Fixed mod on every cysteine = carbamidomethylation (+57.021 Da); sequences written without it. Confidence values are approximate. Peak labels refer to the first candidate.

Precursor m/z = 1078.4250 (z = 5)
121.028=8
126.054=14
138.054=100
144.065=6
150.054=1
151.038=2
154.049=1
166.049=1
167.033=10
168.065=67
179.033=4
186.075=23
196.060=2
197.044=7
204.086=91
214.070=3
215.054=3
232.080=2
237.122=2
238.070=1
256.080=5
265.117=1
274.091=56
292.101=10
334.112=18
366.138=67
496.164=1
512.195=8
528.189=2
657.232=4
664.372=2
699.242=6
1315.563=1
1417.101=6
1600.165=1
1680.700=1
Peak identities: no ion series assigned
Putative peptide: no reliable match
Measured neutral mass: 5387.089 Da

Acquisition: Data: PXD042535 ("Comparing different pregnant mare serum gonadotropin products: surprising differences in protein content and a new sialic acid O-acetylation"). Taxon: Equus caballus. The study compares the protein composition and the site-specific N-glycosylation of four commercial pregnant mare serum gonadotropin (equine chorionic gonadotropin) products by proteomics. Each product is one run, analysed for protein identification and glycopeptides. The sample: material: pregnant mare serum gonadotropin product; product: company B. The proteins were cleaved with trypsin. Instrument for these spectra: Q Exactive.